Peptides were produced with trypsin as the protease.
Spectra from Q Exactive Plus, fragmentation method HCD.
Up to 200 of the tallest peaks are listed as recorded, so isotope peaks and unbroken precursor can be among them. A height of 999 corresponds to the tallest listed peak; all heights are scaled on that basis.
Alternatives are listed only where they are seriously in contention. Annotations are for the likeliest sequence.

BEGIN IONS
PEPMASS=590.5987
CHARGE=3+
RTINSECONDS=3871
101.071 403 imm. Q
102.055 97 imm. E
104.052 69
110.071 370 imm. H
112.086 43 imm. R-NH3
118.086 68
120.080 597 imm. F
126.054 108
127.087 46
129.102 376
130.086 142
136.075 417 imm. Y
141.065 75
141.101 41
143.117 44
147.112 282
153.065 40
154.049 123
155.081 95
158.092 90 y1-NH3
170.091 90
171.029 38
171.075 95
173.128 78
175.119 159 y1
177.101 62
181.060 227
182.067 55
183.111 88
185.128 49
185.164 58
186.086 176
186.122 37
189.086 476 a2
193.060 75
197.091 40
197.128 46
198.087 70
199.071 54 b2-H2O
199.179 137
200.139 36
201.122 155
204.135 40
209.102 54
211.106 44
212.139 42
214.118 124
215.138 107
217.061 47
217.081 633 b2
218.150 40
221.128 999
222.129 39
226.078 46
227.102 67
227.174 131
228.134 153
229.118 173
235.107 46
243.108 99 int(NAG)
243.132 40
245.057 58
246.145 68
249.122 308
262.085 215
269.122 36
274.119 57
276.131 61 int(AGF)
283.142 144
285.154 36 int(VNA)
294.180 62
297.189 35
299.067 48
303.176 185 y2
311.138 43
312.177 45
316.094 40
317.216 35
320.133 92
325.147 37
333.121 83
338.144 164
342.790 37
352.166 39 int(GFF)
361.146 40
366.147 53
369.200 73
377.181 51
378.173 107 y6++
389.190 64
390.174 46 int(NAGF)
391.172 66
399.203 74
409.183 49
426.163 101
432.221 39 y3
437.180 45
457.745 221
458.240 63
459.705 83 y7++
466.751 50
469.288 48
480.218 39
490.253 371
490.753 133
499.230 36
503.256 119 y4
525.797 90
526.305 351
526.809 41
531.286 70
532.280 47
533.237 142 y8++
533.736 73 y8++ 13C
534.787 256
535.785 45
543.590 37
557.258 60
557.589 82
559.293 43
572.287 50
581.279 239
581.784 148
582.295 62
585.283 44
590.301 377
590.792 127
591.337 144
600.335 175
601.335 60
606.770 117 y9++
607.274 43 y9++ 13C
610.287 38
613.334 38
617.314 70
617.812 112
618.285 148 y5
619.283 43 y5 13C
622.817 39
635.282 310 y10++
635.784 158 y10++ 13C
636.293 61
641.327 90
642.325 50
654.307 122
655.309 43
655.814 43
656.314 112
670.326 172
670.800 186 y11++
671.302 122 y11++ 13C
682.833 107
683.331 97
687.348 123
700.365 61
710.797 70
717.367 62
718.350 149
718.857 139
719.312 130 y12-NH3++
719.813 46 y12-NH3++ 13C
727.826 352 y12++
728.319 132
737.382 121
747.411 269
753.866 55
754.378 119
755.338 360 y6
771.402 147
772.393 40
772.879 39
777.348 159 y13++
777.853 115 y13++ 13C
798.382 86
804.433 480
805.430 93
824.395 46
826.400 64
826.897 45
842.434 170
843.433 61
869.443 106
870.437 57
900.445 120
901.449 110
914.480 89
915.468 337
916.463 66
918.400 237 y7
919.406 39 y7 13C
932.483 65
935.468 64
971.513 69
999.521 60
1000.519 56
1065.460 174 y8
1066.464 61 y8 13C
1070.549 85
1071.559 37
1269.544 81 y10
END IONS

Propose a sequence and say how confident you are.
* SEVNAGFFYHDAEQR (confident)

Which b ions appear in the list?
b2.

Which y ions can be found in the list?
y1, y2, y3, y4, y5, y6, y7, y8, y9, y10, y11, y12 and y13.

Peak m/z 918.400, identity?
m/z 918.400 is assigned as y7, that is, the last 7 residues (YHDAEQR), charge 1+.